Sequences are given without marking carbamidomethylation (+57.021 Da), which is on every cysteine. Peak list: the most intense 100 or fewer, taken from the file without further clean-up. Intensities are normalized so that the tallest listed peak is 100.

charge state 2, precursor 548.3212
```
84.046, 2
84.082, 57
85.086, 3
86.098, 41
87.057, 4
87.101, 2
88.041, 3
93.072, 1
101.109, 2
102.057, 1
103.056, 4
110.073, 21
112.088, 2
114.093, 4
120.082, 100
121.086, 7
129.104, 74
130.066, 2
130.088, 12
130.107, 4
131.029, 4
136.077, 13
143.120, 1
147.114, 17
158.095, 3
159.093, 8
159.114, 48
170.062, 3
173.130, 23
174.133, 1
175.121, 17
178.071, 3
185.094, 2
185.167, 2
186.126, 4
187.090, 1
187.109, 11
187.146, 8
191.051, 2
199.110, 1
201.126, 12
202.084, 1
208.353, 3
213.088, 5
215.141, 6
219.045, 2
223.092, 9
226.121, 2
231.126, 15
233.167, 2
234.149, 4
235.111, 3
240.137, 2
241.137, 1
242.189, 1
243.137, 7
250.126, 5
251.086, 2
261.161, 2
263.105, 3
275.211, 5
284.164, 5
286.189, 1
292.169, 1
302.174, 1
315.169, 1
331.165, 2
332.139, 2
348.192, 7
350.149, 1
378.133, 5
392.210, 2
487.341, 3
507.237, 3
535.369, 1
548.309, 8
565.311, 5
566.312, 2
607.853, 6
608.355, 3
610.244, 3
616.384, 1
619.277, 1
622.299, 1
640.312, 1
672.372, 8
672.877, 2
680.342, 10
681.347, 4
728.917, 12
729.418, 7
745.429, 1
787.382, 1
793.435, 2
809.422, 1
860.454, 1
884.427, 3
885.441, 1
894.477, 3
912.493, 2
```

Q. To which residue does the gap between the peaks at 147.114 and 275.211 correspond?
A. The peaks are 128.097 apart, matching lysine (K) with residue mass 128.095.

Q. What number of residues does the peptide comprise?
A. Peptide length = 9 residues.

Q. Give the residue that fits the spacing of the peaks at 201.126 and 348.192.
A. The difference is 147.066, which corresponds to phenylalanine (F), residue mass 147.068.

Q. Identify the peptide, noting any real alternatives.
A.
- ISFGLRM[+15.9949]KK (confidence 98%)

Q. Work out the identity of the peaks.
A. imm. K-NH3 84.082, imm. K-NH3 iso1 85.086, imm. L/I 86.098, imm. L/I iso1 87.101, imm. K 101.109, imm. R-NH3 112.088, imm. F 120.082, imm. F iso1 121.086, y1-H2O 129.104, y1-NH3 130.088, y1-H2O iso1 130.107, y1 147.114, a2 173.130, a2 iso1 174.133, b2 201.126, y2 275.211, b3 348.192

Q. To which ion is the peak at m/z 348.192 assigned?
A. That's b3 at m/z 348.192, in other words the first 3 residues (ISF), charge 1+.

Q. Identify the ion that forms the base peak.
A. m/z 120.082 is identified as imm. F, representing the immonium ion of phenylalanine.

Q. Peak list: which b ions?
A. b2 and b3.

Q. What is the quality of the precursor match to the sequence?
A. Expected m/z 548.3208; deviation +0.7 ppm.